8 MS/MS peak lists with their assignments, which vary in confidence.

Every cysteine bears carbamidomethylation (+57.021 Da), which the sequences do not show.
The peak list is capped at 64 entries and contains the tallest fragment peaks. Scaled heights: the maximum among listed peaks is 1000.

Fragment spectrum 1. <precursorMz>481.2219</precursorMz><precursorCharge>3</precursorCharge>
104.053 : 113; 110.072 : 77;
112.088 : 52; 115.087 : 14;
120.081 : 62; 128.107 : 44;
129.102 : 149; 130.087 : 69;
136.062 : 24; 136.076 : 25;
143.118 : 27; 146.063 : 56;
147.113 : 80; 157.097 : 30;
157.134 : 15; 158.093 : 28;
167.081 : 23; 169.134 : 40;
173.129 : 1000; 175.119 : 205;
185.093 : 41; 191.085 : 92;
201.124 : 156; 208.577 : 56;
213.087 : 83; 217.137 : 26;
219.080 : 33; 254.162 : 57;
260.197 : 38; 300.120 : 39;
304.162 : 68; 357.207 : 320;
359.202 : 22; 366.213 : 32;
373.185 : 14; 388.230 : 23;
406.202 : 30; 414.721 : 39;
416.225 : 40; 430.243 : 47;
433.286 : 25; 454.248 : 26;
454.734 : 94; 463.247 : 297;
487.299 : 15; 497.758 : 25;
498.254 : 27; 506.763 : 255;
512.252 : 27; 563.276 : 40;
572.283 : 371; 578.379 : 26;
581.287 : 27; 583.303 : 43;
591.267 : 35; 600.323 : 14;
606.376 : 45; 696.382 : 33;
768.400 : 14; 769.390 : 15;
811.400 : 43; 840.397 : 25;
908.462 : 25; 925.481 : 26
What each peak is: a(2)+ = 173.129 | y(10)-H3PO4++ = 572.283 | y(6)-H3PO4++ = 357.207 | y(8)-H3PO4++ = 463.247 | y(9)-H3PO4++ = 506.763 | y(1)+ = 175.119 | b(2)+ = 201.124 | immonium M = 104.053 | internal MS-CO = 191.085 | internal PD = 213.087 | y(2)+ = 304.162 | immonium R-NH3 = 112.088 | internal SP = 185.093 | y(7)-H3PO4++ = 414.721 | internal SPD = 300.120 | internal MS = 219.080 | y(6)++ = 406.202 | internal SP-CO = 157.097 | y(1)-NH3+ = 158.093 | y(8)-H3PO4+ = 925.481 | internal SP-H2O = 167.081 | y(5)-H3PO4+ = 600.323 | y(3)-H3PO4+ = 373.185
Proposed peptide: SLMSPDIARS(+79.97)ER (95%)
Molecular formula: C55H97N18O23PS; Error: +0.4 ppm; Bonds covered: 4 of 11; From protein: Mitochondrial ribosomal protein subunit S4 (NCU10311, A7UXE7); Measured neutral mass: 1440.644 Da

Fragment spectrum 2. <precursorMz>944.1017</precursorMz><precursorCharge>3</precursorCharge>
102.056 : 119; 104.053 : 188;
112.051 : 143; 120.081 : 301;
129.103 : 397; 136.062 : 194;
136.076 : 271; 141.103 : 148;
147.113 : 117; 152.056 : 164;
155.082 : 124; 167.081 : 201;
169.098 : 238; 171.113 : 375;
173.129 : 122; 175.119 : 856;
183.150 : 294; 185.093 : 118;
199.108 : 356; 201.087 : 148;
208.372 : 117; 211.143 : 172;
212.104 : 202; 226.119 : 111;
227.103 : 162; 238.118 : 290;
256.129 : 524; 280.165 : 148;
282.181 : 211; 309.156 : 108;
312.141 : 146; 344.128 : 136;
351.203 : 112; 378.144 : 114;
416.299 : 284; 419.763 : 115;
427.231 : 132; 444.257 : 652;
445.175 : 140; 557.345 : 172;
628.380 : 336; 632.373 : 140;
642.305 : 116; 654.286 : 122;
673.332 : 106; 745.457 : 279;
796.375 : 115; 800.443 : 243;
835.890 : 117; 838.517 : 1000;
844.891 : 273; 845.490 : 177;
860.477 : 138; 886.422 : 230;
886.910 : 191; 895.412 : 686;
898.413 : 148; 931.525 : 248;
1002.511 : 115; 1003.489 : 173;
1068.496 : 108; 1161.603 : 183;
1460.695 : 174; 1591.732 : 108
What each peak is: y(8)+ = 838.517 | y(1)+ = 175.119 | y(4)+ = 444.257 | b(3)-H2O+ = 256.129 | y(6)+ = 628.380 | immonium Y = 136.076 | b(2)-H2O+ = 169.098 | b(9)+ = 886.422 | internal PIA = 282.181 | y(16)++ = 886.910 | y(5)+ = 557.345 | y(4)-NH3+ = 427.231 | y(8)++ = 419.763
Proposed peptide: VSSIPNSNSATPAAS(+79.97)PTS(+79.97)YPIALPATR (40%); VSSIPNSNSATPAAS(+79.97)PT(+79.97)SYPIALPATR (30%)
Measured neutral mass: 2829.283 Da

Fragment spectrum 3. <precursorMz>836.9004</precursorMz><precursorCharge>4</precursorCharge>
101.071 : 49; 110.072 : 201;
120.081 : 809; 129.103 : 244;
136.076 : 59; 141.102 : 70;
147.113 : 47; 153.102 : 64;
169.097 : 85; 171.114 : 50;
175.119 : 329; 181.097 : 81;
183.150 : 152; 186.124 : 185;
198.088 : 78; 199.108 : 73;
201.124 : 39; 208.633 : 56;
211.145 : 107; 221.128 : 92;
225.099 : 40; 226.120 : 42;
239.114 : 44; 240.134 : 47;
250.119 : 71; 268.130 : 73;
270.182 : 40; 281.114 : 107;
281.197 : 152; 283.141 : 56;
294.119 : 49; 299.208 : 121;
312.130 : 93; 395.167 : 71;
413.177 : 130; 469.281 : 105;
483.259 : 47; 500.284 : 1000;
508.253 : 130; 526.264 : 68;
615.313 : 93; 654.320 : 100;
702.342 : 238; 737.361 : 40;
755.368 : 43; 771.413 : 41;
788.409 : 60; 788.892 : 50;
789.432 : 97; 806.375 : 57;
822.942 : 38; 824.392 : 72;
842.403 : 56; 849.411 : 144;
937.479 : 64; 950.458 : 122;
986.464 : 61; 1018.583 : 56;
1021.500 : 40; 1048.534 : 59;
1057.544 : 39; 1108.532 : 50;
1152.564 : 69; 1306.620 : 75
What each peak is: y(4)+ = 500.284 | immonium F = 120.081 | y(1)+ = 175.119 | y(6)+ = 702.342 | immonium H = 110.072 | internal LP-CO = 183.150 | y(7)+ = 849.411 | b(5)-H2O+ = 508.253 | b(4)+ = 413.177 | y(8)+ = 950.458 | internal LP = 211.145 | b(6)+ = 654.320 | y(5)+ = 615.313 | b(3)+ = 312.130 | internal PT-H2O = 181.097 | b(4)-H2O++ = 198.088 | y(12)+ = 1306.620 | internal PT = 199.108 | b(8)-H2O+ = 824.392 | b(4)-H2O+ = 395.167 | b(11)-H3PO4+ = 1152.564 | b(5)+ = 526.264 | b(9)-H2O+ = 937.479 | b(8)+ = 842.403 | internal GL = 171.114 | y(10)+ = 1108.532 | b(3)-H2O+ = 294.119 | immonium Q = 101.071 | y(4)-NH3+ = 483.259 | internal HT = 239.114 | b(7)+ = 755.368 | y(9)+ = 1021.500 | b(7)-H2O+ = 737.361 | internal SH = 225.099 | internal SI = 201.124
Proposed peptide: SSHTIQTSINT(+79.97)PPGLSHSLPTSATFSDPLDR (70%); SSHTIQTSINTPPGLSHS(+79.97)LPTSATFSDPLDR (20%); SSHTIQTSINTPPGLS(+79.97)HSLPTSATFSDPLDR (10%)
From protein: Transcriptional regulatory protein pro1 (adv-1, Q9P326); Measured neutral mass: 3343.572 Da

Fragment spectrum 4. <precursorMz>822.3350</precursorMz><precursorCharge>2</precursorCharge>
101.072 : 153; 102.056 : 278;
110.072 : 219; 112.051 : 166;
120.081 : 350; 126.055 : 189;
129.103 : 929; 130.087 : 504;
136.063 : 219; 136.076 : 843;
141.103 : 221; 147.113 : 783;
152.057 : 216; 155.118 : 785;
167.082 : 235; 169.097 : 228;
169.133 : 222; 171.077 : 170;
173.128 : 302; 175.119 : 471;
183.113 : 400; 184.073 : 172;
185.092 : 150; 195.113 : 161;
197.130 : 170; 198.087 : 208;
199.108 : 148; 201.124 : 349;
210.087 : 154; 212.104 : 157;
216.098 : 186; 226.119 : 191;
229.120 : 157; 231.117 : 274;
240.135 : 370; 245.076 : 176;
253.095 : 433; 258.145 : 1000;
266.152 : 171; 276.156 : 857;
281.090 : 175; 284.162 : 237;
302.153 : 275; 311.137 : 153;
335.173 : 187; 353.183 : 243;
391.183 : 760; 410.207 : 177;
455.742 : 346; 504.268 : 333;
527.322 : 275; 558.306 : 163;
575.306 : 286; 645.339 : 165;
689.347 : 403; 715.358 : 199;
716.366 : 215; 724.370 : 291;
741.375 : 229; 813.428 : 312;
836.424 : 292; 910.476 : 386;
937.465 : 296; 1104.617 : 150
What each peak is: y(2)-H2O+ = 258.145 | y(1)-H2O+ = 129.103 | y(2)+ = 276.156 | y(1)+ = 147.113 | y(3)+ = 391.183 | y(1)-NH3+ = 130.087 | a(2)+ = 253.095 | y(6)+ = 689.347 | b(2)-H3PO4+ = 183.113 | immonium F = 120.081 | y(4)+ = 504.268 | y(8)+ = 937.465 | y(7)+ = 836.424 | y(5)+ = 575.306 | immonium E = 102.056 | b(3)-H3PO4+ = 284.162 | b(2)+ = 281.090
Proposed peptide: S(+79.97)ITS(+79.97)GTTFNALDEK (50%); SIT(+79.97)S(+79.97)GTTFNALDEK (20%); SIT(+79.97)SGT(+79.97)TFNALDEK (15%); S(+79.97)ITSGT(+79.97)TFNALDEK (10%)
From protein: R3H domain-containing protein (NCU01019, Q1K8D1); Measured neutral mass: 1642.655 Da

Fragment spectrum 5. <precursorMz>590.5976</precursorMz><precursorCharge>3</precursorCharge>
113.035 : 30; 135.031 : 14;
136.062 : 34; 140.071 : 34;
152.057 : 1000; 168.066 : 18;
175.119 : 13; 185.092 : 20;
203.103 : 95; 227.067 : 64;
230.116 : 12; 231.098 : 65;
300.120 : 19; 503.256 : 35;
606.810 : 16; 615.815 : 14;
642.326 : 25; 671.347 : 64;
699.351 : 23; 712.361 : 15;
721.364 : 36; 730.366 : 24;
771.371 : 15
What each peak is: a(2)+ = 203.103 | b(2)+ = 231.098 | y(7)+ = 671.347 | y(16)-H3PO4++ = 721.364 | y(5)+ = 503.256 | y(14)-H3PO4++ = 642.326 | b(3)-H2O+ = 300.120 | y(13)-H3PO4++ = 606.810 | y(1)+ = 175.119
Proposed peptide: TESAAASGRTS(+79.97)PAPSSGR (65%); TESAAAS(+79.97)GRTSPAPSSGR (10%); TESAAASGRT(+79.97)SPAPSSGR (5%)
From protein: Elongation factor 1-alpha (NCU04790, V5IKU8); Measured neutral mass: 1768.771 Da

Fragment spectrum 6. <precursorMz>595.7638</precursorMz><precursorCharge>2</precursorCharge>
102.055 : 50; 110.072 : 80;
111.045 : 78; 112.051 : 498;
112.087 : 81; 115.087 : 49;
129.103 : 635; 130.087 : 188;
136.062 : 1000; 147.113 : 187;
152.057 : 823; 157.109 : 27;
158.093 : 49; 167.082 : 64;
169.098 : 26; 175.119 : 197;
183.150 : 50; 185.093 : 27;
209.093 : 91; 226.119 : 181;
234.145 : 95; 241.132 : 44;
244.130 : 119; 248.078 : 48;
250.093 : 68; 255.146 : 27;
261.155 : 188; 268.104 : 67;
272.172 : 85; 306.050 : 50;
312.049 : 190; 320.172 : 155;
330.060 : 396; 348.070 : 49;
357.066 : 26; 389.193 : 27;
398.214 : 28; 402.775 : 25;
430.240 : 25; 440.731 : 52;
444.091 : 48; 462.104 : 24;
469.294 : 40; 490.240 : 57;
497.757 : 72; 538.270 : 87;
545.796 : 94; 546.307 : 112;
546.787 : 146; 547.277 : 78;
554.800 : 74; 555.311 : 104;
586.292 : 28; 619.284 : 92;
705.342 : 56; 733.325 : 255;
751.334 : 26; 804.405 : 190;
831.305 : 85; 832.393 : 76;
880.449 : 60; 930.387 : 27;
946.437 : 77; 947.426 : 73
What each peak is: y(1)-H2O+ = 129.103 | b(6)-H3PO4+ = 733.325 | y(1)-NH3+ = 130.087 | y(2)+ = 261.155 | y(1)+ = 147.113 | b(2)+ = 320.172 | y(2)-NH3+ = 244.130 | b(5)-H3PO4+ = 619.284 | b(6)+ = 831.305 | immonium R-NH3 = 112.087 | b(8)-H3PO4+ = 946.437 | b(7)-H3PO4+ = 832.393 | b(4)-H3PO4+ = 490.240 | immonium E = 102.055 | b(3)-H3PO4+ = 389.193
Proposed peptide: RYS(+79.97)TENVNK (70%); RYST(+79.97)ENVNK (25%)
From protein: DUF1295 domain-containing protein (NCU04921, Q7S3U6); Measured neutral mass: 1189.513 Da

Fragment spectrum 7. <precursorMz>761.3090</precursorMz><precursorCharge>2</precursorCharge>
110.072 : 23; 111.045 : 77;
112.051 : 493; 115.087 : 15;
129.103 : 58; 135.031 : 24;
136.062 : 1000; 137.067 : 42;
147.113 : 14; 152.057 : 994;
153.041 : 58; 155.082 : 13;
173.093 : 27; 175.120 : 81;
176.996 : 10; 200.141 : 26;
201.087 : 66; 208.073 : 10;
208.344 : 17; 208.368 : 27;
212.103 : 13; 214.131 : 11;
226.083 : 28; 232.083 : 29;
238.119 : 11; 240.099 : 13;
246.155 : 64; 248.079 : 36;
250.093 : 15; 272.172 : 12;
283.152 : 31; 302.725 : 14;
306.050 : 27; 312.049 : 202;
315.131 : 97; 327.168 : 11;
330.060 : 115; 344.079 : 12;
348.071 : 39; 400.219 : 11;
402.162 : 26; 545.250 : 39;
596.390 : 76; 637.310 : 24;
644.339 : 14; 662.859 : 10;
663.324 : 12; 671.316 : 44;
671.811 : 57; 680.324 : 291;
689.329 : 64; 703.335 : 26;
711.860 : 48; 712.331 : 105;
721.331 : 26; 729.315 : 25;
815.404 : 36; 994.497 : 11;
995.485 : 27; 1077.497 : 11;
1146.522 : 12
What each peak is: prec-H3PO4++ = 712.331 | y(1)+ = 175.120 | y(2)+ = 246.155 | b(5)-H3PO4+ = 545.250 | y(8)-CH4SO+ = 815.404 | b(3)-H3PO4+ = 283.152 | prec-CH4SO++ = 729.315 | y(10)-CH4SO+ = 1077.497 | b(2)+ = 214.131
Proposed peptide: RGS(+79.97)FDQASAM(+15.99)EAR (50%); RGSFDQAS(+79.97)AM(+15.99)EAR (35%)
From protein: Pantothenate kinase (NCU03154, Q7SEX7); Measured neutral mass: 1520.603 Da

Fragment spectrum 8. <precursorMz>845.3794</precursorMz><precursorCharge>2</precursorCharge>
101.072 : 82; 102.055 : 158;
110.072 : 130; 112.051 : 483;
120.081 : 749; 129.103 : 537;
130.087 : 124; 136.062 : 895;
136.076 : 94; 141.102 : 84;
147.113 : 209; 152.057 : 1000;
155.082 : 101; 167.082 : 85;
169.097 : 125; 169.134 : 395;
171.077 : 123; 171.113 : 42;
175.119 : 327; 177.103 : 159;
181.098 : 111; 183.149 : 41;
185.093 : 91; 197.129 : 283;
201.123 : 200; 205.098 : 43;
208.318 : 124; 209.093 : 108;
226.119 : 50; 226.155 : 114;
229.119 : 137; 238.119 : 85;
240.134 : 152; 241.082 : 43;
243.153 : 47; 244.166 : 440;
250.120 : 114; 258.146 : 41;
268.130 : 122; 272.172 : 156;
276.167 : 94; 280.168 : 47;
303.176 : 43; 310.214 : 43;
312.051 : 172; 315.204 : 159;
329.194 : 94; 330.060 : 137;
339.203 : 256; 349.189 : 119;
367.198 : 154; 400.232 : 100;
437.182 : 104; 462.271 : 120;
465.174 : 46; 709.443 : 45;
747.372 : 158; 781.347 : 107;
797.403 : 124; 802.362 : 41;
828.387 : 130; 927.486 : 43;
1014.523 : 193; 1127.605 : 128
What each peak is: y(1)-H2O+ = 129.103 | y(2)+ = 244.166 | y(1)+ = 147.113 | y(11)-H3PO4+ = 1014.523 | y(3)+ = 315.204 | b(4)-H3PO4+ = 367.198 | y(12)-H3PO4+ = 1127.605 | y(1)-NH3+ = 130.087 | b(2)-H3PO4+ = 171.077 | b(3)-H3PO4+ = 268.130 | y(2)-H2O+ = 226.155 | a(4)+ = 437.182 | immonium Q = 101.072 | b(4)+ = 465.174 | y(10)-H3PO4+ = 927.486
Proposed peptide: ST(+79.97)PVISS(+79.97)QGSGTIAPK (25%); S(+79.97)TPVISS(+79.97)QGSGTIAPK (25%); S(+79.97)TPVISSQGS(+79.97)GTIAPK (10%); ST(+79.97)PVISSQGS(+79.97)GTIAPK (10%)
Measured neutral mass: 1688.744 Da

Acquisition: Taxon: Neurospora crassa. The digest was prepared with trypsin. What were the spectra measured on? Q Exactive.